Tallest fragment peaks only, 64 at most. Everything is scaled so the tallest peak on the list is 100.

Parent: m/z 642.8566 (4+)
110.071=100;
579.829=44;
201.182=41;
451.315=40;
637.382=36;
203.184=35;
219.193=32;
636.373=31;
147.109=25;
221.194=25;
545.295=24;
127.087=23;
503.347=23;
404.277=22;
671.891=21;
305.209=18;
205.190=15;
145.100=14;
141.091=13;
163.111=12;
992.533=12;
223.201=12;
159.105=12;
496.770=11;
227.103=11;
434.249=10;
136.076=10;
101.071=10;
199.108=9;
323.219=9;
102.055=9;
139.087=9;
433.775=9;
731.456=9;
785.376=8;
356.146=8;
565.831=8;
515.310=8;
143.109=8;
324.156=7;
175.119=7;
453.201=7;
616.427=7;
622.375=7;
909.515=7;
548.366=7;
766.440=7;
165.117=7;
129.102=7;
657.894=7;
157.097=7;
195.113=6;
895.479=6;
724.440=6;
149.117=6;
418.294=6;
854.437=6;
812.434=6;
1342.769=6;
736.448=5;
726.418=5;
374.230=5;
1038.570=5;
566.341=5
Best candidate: (itraq8)-EK(itraq8)YELAHPPEEWK(itraq8)
Match probability: 99%
PTMs: an iTRAQ 8-plex tag on the N-terminus, an iTRAQ 8-plex tag on K2 and an iTRAQ 8-plex tag on K13 | Elemental formula: C98[13C]21H182N27[15N]3O32 | Theoretical neutral mass: 2567.4152 Da | Residues whose order the peaks leave open: none
What each peak is:
| m/z | ion |
|---|---|
| 451.315 | y_1 |
| 637.382 | y_2 |
| 766.440 | y_3 |
| 895.479 | y_4 |
| 992.533 | y_5 |
| 496.770 | y_5²⁺ |
| 545.295 | y_6²⁺ |
| 434.249 | b_1 |
| 433.775 | b_2²⁺ |
| 515.310 | b_3²⁺ |
| 579.829 | b_4²⁺ |
| 636.373 | b_5²⁺ |
| 1342.769 | b_6 |
| 671.891 | b_6²⁺ |
| 324.156 | int PPE |
| 356.146 | int PEE |
| 102.055 | immonium E |
| 110.071 | immonium H |
| 136.076 | immonium Y |
| 305.209 | tag ion |

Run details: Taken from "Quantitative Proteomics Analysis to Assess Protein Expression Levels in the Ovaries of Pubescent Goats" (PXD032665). Sample: Capra hircus. Conditions of this sample: strain: Anhui white goat; material: ovary; itraq mix: prepubertal and pubertal ovaries. Proteins were cut into peptides with trypsin. Acquired on Q Exactive HF.